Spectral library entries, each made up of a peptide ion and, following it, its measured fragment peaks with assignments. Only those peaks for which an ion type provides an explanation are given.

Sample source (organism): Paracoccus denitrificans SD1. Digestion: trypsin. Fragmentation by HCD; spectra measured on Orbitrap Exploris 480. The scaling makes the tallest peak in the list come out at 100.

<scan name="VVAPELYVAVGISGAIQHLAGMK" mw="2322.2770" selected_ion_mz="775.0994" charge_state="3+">
<productMz>169.097 171.113 171.149 199.108 199.144 227.103 228.134 235.144 243.134 258.146 263.139 270.181 277.154 298.140 327.203 334.176 335.175 340.187 341.221 357.212 376.223 406.210 411.222 433.244 447.262 449.253 503.250 505.264 513.280 519.297 556.798 602.320 609.360 613.341 641.850 656.354 673.355 685.374 691.385 709.055 726.902 767.389 772.424 784.412 857.972 871.486 897.496 914.512 942.529 968.534 979.033 1025.555 1027.559 1063.080 1112.589 1225.671 1265.674 1282.694 1381.764 1452.799 1551.870 1714.924 1715.919</productMz>
<rel_int>10.56 6.49 86.38 15.58 100.00 42.60 3.93 4.33 4.42 2.29 5.92 25.24 4.42 16.89 2.60 10.61 14.51 42.65 2.78 3.45 5.26 14.75 11.43 3.36 7.44 3.18 22.18 3.01 5.21 9.21 13.60 16.86 3.34 3.89 18.54 19.45 34.91 22.89 18.07 2.62 23.17 7.21 14.48 18.63 17.76 2.62 16.56 14.86 5.83 8.10 7.14 31.42 19.59 9.48 69.29 13.23 2.66 68.02 24.21 30.62 10.54 3.58 4.24</rel_int>
<label>"int AP" "int VA" "a2" "int PE-CO" "b2" "int PE" "int AVG" "int YV-CO" "int EL" "int GIS" "int YV" "b3" "int LY" "int APE" "int VAVG" "int YVA" "y3" "int PEL" "int AVGI" "int VGIS" "int LYV" "y4" "int APEL" "int YVAV" "int LYVA" "y8(2+)" "int PELY" "int ELYV" "y10(2+)" "y5" "y11(2+)" "int PELYV" "b6" "y12(2+)" "y13(2+)" "y6" "int PELYVA" "y20(3+)" "y14(2+)" "y21(3+)" "y15(2+)" "y7-NH3" "b7" "y7" "y17(2+)" "b8" "y8" "y18(2+)" "b9" "y9" "y19(2+)" "y10" "y20(2+)" "y21(2+)" "y11" "y12" "y13-NH3" "y13" "y14" "y15" "y16" "y17" "y17 M+1"</label>
</scan>
Estimated probability: 0.99

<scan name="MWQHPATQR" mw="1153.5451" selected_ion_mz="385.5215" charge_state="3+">
<productMz>84.045 101.071 104.053 110.072 112.087 158.093 159.092 175.119 286.661 290.132 303.178 318.127 346.188 355.191 404.225 410.214 410.708 419.219 452.204 475.263 503.746 512.260 572.315 709.374 820.407</productMz>
<rel_int>5.93 4.61 100.00 73.83 3.92 1.91 28.49 19.27 27.51 21.58 1.61 6.38 7.34 24.32 15.38 13.90 18.49 4.45 17.05 18.08 14.86 9.51 94.92 27.59 3.33</rel_int>
<label>"imm. Q-NH3" "imm. Q" "imm. M" "imm. H" "imm. R-NH3" "y1-NH3" "imm. W" "y1" "y5(2+)" "a2" "y2" "b2" "y6-H2O(2+)" "y6(2+)" "y3" "y7-H2O(2+)" "y7-NH3(2+)" "y7(2+)" "int WQH" "y4" "y8-NH3(2+)" "y8(2+)" "y5" "y6" "y7-NH3"</label>
</scan>
Estimated probability: 0.99

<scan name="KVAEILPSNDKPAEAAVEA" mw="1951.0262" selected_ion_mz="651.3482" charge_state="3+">
<productMz>141.102 143.118 169.097 171.113 201.087 201.123 219.097 228.171 229.118 272.124 298.140 299.206 300.155 314.170 318.165 369.176 413.237 414.162 427.255 428.252 440.213 513.339 523.327 539.279 541.335 542.257 626.422 636.408 654.418 746.896 773.912 782.420 808.931 809.435 817.941 818.441 867.471 867.974 1067.575 1195.665 1196.666</productMz>
<rel_int>3.15 2.52 4.92 3.31 100.00 5.91 16.37 1.54 16.08 2.69 8.91 1.67 3.70 9.70 4.06 7.13 2.60 3.98 7.92 6.47 9.03 6.05 2.97 1.46 25.73 5.46 15.00 3.20 70.61 5.91 1.63 14.17 3.38 6.55 21.86 26.81 3.84 7.12 5.80 4.31 4.53</rel_int>
<label>"b3-H2O(2+)" "int VA-CO" "int PA" "int VA" "y2-H2O" "int VE-CO" "y2" "b2" "int VE" "int AEA" "int PAE" "b3" "y3-H2O" "int AEI" "y3" "int PAEA" "int VAEI" "int PSND" "int AEIL" "b4" "int PAEAA" "a5" "b5-H2O" "int PAEAAV" "b5" "int PSNDK" "a6" "b6-H2O" "b6" "b14(2+)" "b15-NH3(2+)" "b15(2+)" "b16-H2O(2+)" "b16-NH3(2+)" "b16(2+)" "b16(2+) M+1" "b17(2+)" "b17(2+) M+1" "b10" "b11" "b11 M+1"</label>
</scan>
Estimated probability: 0.99

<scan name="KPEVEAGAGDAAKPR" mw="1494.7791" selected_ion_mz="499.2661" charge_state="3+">
<productMz>129.066 145.061 159.077 173.055 175.119 187.072 199.107 200.140 200.637 201.086 201.123 208.144 209.129 211.108 226.155 227.102 229.117 236.156 244.093 255.145 258.108 271.674 272.172 292.157 301.114 320.677 326.171 327.676 329.187 337.186 340.152 348.692 355.197 356.188 357.698 358.159 391.705 393.217 400.266 420.216 421.727 454.267 455.212 456.568 457.243 468.725 471.304 477.730 493.263 493.593 512.757 521.769 526.252 542.340 566.285 571.301 583.312 626.819 635.820 654.346 657.368 675.342 683.367 684.349 693.352 694.341 696.376 711.366 714.389 764.394 782.404 785.422 839.422 842.449 913.483 936.432 937.425 954.453 1025.492 1042.527 1096.523 1141.586</productMz>
<rel_int>10.56 2.11 2.66 7.38 12.16 2.33 21.02 3.76 8.25 2.07 12.22 2.92 11.07 6.94 29.12 59.92 11.10 17.54 15.67 8.07 2.12 64.54 86.92 2.22 8.60 2.01 24.81 7.25 35.00 12.48 2.65 3.47 7.61 6.02 52.00 2.68 6.95 20.60 47.27 3.46 20.25 16.99 15.97 45.77 33.35 2.64 100.00 9.11 35.31 49.65 11.33 19.28 10.72 81.46 2.92 28.85 24.27 8.84 18.26 13.61 32.88 9.97 2.42 68.73 9.98 8.60 3.67 86.31 72.31 2.48 18.12 18.88 9.80 44.85 25.77 2.35 3.30 30.08 7.87 28.75 8.34 10.22</rel_int>
<label>"int AG" "int GD-CO" "int DA-CO" "int GD" "y1" "int DA" "int PE-CO" "int AK" "y3(2+)" "int EA" "int EV-CO" "b2-H2O" "b2-NH3" "int EV-H2O" "b2" "int PE" "int EV" "y4(2+)" "int AGD" "y2-NH3" "int EAG" "y5(2+)" "y2" "b5(2+)" "int GAGD" "y6-NH3(2+)" "int PEV" "b6(2+)" "y6(2+)" "b3-H2O" "int EVE-H2O" "y7-H2O(2+)" "b3" "b7(2+)" "y7(2+)" "int EVE" "b8(2+)" "y8(2+)" "y3" "b9(2+)" "y9(2+)" "b4" "int PEVE" "y14(3+)" "y10(2+)" "b10-H2O(2+)" "y4" "b10(2+)" "precursor-H2O(3+)" "precursor-NH3(3+)" "y11-H2O(2+)" "y11(2+)" "int PEVEA" "y5" "b5-NH3" "y12(2+)" "b5" "y13-H2O(2+)" "y13(2+)" "b6" "y6" "y14-H2O(2+)" "a7" "y14(2+)" "b7-H2O" "b7-NH3" "y7-H2O" "b7" "y7" "b8-H2O" "b8" "y8" "b9" "y9" "y10" "b10-H2O" "b10-NH3" "b10" "b11" "y11" "b12" "y12"</label>
</scan>
Estimated probability: 0.99